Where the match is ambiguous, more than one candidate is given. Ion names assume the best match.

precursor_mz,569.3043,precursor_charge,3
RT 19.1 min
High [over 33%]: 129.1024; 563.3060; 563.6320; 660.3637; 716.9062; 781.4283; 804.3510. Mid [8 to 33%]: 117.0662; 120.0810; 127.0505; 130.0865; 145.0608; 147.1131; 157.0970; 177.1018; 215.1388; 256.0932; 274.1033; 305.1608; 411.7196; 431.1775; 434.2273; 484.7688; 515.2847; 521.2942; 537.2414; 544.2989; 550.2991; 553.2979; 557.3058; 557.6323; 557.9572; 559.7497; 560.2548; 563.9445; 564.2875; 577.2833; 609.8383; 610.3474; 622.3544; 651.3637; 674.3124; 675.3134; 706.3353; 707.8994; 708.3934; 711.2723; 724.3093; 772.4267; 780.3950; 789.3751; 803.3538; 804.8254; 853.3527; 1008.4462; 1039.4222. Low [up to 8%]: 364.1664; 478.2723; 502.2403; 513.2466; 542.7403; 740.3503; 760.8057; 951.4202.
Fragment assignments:
147.1131 y1 +K
434.2273 y4 +TGE
484.7688 y8^2+
553.2979 y9^2+ +H
609.8383 y10^2+ +L
660.3637 y11^2+ +T
716.9062 y12^2+ +L
478.2723 y12^3+
781.4283 y13^2+ +E
550.2991 y14^3+ +S
145.0608 b2 +GS
274.1033 b3 +E
780.3950 b14^2+
129.1024 y1-H2O
130.0865 y1-NH3
651.3637 y11-H2O^2+
707.8994 y12-H2O^2+
708.3934 y12-NH3^2+
772.4267 y13-H2O^2+
127.0505 b2-H2O
256.0932 b3-H2O
117.0662 a2
563.3060 precursor-H2O^3+
563.6320 precursor-NH3^3+
215.1388 int LT
Proposed peptide: GSELTLHQRIHTGEK
How sure: 0.99
Lower-ranked matches: n/a
PTMs: none; Formula: C72H120N24O24; Intensity explained: 56%; Cleavages seen: 9 of 14; Measured neutral mass: 1704.891 Da; Stretches of unproven order: Q8-H11, T12-E14

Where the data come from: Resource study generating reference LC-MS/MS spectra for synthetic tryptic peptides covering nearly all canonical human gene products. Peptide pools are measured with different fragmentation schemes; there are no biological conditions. The sample: run type: standard. The method of fragmentation was HCD. No biological sample was used; the peptides were synthesised.